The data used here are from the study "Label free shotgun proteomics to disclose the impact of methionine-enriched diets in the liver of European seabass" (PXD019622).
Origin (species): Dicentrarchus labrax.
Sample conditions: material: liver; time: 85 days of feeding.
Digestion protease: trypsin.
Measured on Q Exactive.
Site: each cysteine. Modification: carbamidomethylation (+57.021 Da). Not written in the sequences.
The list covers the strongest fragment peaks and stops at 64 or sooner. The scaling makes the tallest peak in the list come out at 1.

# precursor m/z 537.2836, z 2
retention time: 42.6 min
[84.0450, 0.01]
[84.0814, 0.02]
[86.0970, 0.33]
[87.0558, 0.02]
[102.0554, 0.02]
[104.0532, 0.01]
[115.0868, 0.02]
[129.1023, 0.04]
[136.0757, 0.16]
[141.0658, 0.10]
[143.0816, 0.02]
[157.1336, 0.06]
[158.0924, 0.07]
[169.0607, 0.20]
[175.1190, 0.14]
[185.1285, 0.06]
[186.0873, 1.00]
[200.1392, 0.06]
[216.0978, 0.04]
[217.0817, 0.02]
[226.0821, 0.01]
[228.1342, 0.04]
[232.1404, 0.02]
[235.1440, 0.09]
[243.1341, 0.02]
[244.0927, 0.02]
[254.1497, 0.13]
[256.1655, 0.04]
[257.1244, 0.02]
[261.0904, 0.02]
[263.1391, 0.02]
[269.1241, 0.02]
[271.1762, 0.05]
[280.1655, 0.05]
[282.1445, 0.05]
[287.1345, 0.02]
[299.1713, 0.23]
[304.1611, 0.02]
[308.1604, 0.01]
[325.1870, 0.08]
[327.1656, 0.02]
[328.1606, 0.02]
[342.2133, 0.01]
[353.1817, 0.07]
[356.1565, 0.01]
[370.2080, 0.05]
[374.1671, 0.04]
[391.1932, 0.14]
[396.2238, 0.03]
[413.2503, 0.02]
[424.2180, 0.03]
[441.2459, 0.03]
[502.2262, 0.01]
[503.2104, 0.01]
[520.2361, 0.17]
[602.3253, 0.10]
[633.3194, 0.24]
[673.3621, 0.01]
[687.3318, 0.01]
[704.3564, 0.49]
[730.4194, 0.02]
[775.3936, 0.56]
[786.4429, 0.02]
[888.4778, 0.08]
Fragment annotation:
84.0450,Imm-E-H2O
86.0970,Imm-L/I
87.0558,Imm-N
102.0554,Imm-E
115.0868,internal-AA-CO
143.0816,internal-AA
157.1336,internal-IA-CO
158.0924,a2
169.0607,b2-NH3
175.1190,y1
185.1285,internal-IA
186.0873,b2
200.1392,internal-NI-CO
217.0817,internal-ES
228.1342,internal-NI
243.1341,internal-LE
256.1655,internal-IAA
271.1762,a3
282.1445,b3-NH3
287.1345,y2-NH3
299.1713,b3
304.1611,y2
308.1604,y5-H2O++
342.2133,a4
353.1817,b4-NH3
370.2080,b4
374.1671,y3-NH3
391.1932,y3
413.2503,a5
424.2180,b5-NH3
441.2459,b5
502.2262,y4-H2O
503.2104,y4-NH3
520.2361,y4
633.3194,y5
687.3318,y6-NH3
704.3564,y6
775.3936,y7
888.4778,y8
Matches: {"ANIAALESER": "near certain"}
Modifications: none | Elemental formula: C44H76N14O17 | Monoisotopic mass: 1072.5513 Da | Share of listed intensity explained: 81% | Backbone bonds with an ion: 8 of 9 | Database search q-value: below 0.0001 | Taxon: Dicentrarchus labrax | Neutral mass: 1072.553 Da